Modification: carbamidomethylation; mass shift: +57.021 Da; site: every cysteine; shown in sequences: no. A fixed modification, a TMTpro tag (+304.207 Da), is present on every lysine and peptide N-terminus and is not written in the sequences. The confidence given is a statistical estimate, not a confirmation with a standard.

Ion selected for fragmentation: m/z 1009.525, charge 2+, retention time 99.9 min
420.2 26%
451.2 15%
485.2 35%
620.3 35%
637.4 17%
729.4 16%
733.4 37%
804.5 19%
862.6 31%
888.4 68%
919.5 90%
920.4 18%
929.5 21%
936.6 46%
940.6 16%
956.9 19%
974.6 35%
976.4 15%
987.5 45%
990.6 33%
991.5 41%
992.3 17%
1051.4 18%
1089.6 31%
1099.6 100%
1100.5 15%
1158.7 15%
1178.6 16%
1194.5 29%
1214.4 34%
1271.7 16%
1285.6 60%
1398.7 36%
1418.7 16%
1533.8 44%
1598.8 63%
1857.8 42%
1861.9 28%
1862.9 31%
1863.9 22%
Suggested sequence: DSLIADAVSIEDFYR
Assignment confidence: 99%
Chemical formula: C84[13C]7H141N19[15N]2O30
Explained intensity: 58%
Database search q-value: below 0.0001
Species: Streptomyces formicae
Precursor neutral mass: 2017.035 Da
Peak assignments: 1099.6 (y9), 919.5 (b6), 1598.8 (y14), 1285.6 (y11), 1533.8 (b12), 733.4 (b4), 1398.7 (y12), 485.2 (y3), 620.3 (b3), 1214.4 (y10), 990.6 (b7), 1089.6 (b8), 420.2 (b1), 929.5 (y7), 804.5 (b5), 920.4 (b6 isotope), 1418.7 (b11), 1271.7 (b10-H2O), 729.4 (y5), 1158.7 (b9-H2O), 1100.5 (y9 isotope)

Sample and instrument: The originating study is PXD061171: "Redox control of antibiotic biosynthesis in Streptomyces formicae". The sample derives from Streptomyces formicae. Recorded for this sample: material: whole-cell biomass; medium: SFM agar; time: 5 days growth. Digestion enzyme: trypsin. Fragmentation by CID; spectra measured on Orbitrap Eclipse. Fragment tolerance: 0.5 m/z.